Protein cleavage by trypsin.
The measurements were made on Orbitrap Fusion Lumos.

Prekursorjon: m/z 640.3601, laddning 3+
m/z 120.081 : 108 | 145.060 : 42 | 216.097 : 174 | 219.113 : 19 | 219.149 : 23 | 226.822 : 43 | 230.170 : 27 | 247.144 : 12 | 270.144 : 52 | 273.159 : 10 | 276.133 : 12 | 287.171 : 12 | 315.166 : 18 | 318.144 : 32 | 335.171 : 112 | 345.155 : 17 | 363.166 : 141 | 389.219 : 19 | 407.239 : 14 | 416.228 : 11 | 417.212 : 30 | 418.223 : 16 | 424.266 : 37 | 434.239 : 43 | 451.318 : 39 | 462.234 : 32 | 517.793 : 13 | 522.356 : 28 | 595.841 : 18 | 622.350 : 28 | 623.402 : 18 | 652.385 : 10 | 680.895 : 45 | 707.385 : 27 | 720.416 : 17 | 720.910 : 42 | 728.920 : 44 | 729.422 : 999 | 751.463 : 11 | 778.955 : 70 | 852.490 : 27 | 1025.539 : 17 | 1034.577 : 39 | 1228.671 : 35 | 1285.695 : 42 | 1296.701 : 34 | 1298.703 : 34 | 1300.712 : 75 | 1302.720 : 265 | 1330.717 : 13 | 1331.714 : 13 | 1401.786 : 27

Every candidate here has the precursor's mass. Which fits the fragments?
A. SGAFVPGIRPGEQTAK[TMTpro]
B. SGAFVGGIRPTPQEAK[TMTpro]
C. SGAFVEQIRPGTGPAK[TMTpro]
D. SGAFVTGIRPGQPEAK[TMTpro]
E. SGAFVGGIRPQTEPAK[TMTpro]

A fits best.

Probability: 99%
Peak identities: imm. F = 120.081, b2 = 145.060, b3 = 216.097, internal AF = 219.113, internal FV-CO = 219.149, internal FV = 247.144, internal GAF = 276.133, a4 = 335.171, b4-H2O = 345.155, b4 = 363.166, internal PGIR = 424.266, a5 = 434.239, y1 = 451.318, b5 = 462.234, y7²⁺ = 517.793, y2 = 522.356, y8²⁺ = 595.841, y3 = 623.402, y9²⁺ = 652.385, y10²⁺ = 680.895, y11-H2O²⁺ = 720.416, y11-NH3²⁺ = 720.910, y11²⁺ = 729.422, y4 = 751.463, y12²⁺ = 778.955, y13²⁺ = 852.490, y7 = 1034.577